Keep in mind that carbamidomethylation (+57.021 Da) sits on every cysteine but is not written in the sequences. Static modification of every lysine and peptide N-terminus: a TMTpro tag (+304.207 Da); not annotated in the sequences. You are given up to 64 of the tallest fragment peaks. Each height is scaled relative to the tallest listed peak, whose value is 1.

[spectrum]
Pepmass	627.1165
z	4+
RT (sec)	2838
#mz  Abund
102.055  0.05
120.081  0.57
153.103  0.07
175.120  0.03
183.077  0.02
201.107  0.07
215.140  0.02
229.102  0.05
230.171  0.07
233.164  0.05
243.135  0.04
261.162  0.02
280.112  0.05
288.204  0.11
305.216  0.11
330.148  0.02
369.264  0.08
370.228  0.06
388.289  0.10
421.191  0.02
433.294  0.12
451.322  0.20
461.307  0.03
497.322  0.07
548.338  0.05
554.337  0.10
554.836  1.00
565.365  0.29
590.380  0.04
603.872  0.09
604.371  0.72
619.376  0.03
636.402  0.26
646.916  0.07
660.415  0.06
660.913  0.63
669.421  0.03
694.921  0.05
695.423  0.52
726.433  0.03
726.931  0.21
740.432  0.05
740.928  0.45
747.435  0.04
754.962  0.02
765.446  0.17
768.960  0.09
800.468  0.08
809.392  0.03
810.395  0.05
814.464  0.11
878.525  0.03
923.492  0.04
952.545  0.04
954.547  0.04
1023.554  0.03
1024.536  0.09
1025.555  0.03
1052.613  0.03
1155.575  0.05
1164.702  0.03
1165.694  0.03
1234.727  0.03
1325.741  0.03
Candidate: KQQDVLCFLEANK (prob. 0.99)
PTMs: only the fixed ones | Calculated mass: 2504.4243 Da | Precursor mass error: +5.0 ppm | Share of listed intensity explained: 66% | Source protein: Adapter Sh3bgrl (Sh3bgrl, Q9JJU8) | Observed mass: 2504.437 Da | Order taken from the database: none
Interpreted peaks: imm E at 102.06, imm F at 120.08, internal-LE-CO at 215.14, internal-FL-CO at 233.16, internal-LE at 243.14, internal-FL at 261.16, cleaved tag at 305.22, b(1)++ at 369.26, internal-LCF at 421.19, b(2)++ at 433.29, y(1)+ at 451.32, b(3)++ at 497.32, y(2)-NH3+ at 548.34, b(4)++ at 554.84, y(2)+ at 565.37, b(5)++ at 604.37, y(3)-NH3+ at 619.38, y(3)+ at 636.40, b(6)++ at 660.91, b(7)++ at 740.93, y(4)-H2O+ at 747.44, y(4)+ at 765.45, b(8)++ at 814.46, y(5)+ at 878.53

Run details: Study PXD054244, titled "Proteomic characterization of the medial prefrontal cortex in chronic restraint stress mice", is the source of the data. The sample originates from Mus musculus. Conditions of this sample: material: medial prefrontal cortex. Proteolysis: trypsin. Data acquired on Orbitrap Fusion Lumos.